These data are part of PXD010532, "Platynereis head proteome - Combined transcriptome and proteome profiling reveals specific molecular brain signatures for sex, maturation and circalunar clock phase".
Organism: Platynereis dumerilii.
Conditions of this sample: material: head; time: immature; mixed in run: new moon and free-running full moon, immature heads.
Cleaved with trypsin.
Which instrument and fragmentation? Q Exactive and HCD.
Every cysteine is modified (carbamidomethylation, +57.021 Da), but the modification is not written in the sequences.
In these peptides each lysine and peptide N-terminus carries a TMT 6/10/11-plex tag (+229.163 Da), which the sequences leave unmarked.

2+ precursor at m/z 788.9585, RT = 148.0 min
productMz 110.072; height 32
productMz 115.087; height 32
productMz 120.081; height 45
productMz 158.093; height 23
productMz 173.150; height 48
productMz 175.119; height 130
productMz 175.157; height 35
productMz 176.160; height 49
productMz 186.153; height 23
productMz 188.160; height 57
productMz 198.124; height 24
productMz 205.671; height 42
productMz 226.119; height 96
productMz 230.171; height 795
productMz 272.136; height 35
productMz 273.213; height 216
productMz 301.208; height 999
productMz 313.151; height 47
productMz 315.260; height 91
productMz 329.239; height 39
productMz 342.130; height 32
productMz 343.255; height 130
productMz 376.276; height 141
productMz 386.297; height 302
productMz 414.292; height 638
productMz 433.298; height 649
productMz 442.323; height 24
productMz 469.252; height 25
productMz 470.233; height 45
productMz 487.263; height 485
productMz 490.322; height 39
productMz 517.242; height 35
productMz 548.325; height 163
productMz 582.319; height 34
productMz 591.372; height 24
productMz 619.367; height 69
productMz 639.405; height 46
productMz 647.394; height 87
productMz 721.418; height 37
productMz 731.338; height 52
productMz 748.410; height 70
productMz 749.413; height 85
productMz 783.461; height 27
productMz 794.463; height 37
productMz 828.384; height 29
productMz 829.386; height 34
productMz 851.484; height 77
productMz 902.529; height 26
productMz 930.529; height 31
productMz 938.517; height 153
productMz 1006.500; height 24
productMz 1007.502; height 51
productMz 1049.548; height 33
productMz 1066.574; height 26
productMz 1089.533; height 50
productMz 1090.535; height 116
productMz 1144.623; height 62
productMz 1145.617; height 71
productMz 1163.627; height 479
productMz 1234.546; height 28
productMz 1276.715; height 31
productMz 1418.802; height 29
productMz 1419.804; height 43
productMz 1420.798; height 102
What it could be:
- AIPQSGFVDGK (99%)
PTMs: only the fixed ones; Formula: C66[13C]8H119N15[15N]2O20; Precursor mass error: -0.1 ppm; Explained intensity: 70%; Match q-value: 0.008; Protein: Myosin (A0A023PPQ5); Precursor neutral mass: 1575.902 Da; Cleavage: one end was not made by the enzyme
Explained peaks: 301.208 b1; 230.171 tag ion; 433.298 y2; 414.292 b2; 1163.627 y9; 386.297 a2; 273.213 a1; 548.325 y3; 938.517 y7; 376.276 y1; 226.119 PQ internal; 647.394 y4; 851.484 y6; 1145.617 y9-H2O; 1144.623 b9; 313.151 PQS internal; 639.405 b4; 120.081 imm(F); 794.463 y5; 517.242 PQSGF internal; 582.319 y9++; 1049.548 y8-NH3; 930.529 b7; 1276.715 y10; 783.461 b6; 902.529 a7; 1066.574 y8; 198.124 PQ-CO internal